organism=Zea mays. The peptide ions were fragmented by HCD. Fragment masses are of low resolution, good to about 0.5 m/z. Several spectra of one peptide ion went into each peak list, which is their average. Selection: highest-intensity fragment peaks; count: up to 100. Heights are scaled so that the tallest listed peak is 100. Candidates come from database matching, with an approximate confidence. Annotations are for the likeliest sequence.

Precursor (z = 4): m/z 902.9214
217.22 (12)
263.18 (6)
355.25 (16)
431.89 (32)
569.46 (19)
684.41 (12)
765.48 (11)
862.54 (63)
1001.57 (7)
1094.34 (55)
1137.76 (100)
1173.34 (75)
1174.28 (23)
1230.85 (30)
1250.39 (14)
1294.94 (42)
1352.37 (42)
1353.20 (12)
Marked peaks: 765.48: y6, 862.54: y7 +P, 431.89: y7++, 569.46: y10++ +SST, 1094.34: y20++, 1173.34: y22++ +AS, 1230.85: y23++ +D, 1294.94: y25++ +AG, 1352.37: y26++ +D, 1250.39: y24-H2O++, 1001.57: y29-H2O+++, 355.25: b4-H2O, 684.41: b7-H2O, 1137.76: y10 or y21++
Putative peptide: ATSLSELGFDAGDASSGFFRPVSGDSSTPTSQHHR
Posterior probability: 0.60
Lower-ranked matches: another sequence or form, 0.40